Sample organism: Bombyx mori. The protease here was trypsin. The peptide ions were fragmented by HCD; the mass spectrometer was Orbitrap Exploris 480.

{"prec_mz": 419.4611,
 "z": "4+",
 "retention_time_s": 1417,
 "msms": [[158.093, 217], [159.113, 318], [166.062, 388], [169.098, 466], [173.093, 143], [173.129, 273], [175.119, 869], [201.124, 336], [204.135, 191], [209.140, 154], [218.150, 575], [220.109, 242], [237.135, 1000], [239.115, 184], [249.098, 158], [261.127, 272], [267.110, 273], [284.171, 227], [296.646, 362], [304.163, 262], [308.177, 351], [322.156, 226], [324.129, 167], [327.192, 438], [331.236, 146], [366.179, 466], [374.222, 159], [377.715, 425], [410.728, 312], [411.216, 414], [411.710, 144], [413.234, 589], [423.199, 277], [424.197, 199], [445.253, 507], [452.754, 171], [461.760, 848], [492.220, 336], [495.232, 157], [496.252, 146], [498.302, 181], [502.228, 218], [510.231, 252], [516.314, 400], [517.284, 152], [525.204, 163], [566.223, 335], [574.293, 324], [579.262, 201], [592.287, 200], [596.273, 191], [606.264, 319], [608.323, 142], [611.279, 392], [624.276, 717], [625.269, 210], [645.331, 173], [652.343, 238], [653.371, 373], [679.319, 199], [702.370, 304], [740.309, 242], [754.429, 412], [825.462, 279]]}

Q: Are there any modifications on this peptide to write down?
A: None to report.

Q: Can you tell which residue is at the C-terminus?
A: Lysine [K].

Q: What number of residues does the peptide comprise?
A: Length: 16 residues.

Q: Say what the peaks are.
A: 218.150 is y_2 +AK; 331.236 is y_3 +L; 516.314 is y_5 +NA; 653.371 is y_6 +H; 327.192 is y_6(2+); 754.429 is y_7 +T; 377.715 is y_7(2+); 825.462 is y_8 +A; 413.234 is y_8(2+); 461.760 is y_9(2+) +P; 308.177 is y_9(3+); 237.135 is b_2 +VH; 366.179 is b_3 +E; 423.199 is b_4 +G; 510.231 is b_5 +S; 624.276 is b_6 +N; 201.124 is y_2-NH3; 452.754 is y_9-H2O(2+); 574.293 is y_11-H2O(2+); 492.220 is b_5-H2O; 606.264 is b_6-H2O; 209.140 is a_2; 169.098 is internal PA; 173.093 is internal AT; 239.115 is internal TH; 249.098 is internal HE-H2O; 267.110 is internal HE; 324.129 is internal HEG; 424.197 is internal ATHN; 592.287 is internal PATHNA

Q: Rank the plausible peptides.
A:
1. VHEGSNEPATHNALAK: 99%

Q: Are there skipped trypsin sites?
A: None.